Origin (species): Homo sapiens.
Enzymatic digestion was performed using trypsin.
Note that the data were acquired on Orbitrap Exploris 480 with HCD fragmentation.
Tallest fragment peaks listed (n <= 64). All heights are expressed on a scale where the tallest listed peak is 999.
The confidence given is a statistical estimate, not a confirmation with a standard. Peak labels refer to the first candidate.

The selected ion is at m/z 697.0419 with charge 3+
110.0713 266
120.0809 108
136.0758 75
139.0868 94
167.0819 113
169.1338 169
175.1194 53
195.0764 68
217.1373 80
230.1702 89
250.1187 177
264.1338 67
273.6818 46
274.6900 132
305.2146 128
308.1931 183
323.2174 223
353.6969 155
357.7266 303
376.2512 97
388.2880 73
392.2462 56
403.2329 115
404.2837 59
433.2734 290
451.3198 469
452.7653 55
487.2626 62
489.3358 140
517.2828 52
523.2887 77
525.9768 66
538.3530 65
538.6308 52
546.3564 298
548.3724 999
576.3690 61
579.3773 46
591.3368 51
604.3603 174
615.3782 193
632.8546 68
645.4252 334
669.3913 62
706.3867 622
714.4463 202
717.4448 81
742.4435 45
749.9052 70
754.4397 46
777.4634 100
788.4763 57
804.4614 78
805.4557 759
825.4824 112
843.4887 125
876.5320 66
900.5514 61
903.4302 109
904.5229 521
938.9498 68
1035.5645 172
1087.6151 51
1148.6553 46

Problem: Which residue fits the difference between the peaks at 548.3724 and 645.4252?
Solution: The peaks are 97.0528 apart, matching proline (P) with residue mass 97.0528.

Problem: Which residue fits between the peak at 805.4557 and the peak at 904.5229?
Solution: The step is 99.0672; valine (V) has residue mass 99.0684 and matches it.

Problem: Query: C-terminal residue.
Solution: K = lysine.

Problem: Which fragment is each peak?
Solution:
  451.3198 y1 +K[TMTpro]
  548.3724 y2 +P
  274.6900 y2++
  645.4252 y3 +P
  323.2174 y3++
  433.2734 b1 +[TMTpro]-Q
  546.3564 b2 +I
  706.3867 b3 +C[Carbamidomethyl]
  805.4557 b4 +V
  904.5229 b5 +V
  1035.5645 b6 +M
  1148.6553 b7 +L
  714.4463 y4-H3PO4
  357.7266 y4-H3PO4++
  843.4887 y5-H3PO4
  1087.6151 y7-H3PO4
  777.4634 a4
  876.5320 a5
  305.2146 tag ion

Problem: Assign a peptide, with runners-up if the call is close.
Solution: [TMTpro]-QIC[Carbamidomethyl]VVMLES[Phospho]PPK[TMTpro]
Match confidence: 99%
Could also be: none found